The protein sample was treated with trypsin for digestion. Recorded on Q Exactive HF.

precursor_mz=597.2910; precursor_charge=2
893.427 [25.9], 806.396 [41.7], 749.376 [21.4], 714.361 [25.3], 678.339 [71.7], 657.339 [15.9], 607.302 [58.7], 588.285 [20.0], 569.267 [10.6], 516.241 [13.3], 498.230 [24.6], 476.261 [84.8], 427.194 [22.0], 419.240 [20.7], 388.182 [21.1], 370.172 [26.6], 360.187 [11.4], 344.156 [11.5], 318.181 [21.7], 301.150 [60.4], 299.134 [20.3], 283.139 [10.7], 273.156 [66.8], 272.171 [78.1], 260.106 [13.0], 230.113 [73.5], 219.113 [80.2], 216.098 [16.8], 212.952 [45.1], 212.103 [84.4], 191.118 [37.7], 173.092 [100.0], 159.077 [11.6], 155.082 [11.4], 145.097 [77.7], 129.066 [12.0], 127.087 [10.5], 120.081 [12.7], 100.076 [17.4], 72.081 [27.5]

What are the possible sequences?
1. ATGASGAAMGFPR - very strong, 99%

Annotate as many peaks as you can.
173.09	b2
476.26	y4
212.10	b3-H2O
272.17	y2
145.10	a2
230.11	b3
678.34	y6
273.16	a4
301.15	b4
607.30	y5
806.40	y8
370.17	b5-H2O
893.43	y9
498.23	b7-H2O
427.19	b6-H2O
749.38	y7
388.18	b5
419.24	y3
588.29	p-H2O^2
216.10	GAS internal
516.24	b7
260.11	AMG internal
120.08	imm. F
129.07	GA internal
159.08	TG internal
155.08	b2-H2O
360.19	a5
283.14	b4-H2O
569.27	b8-H2O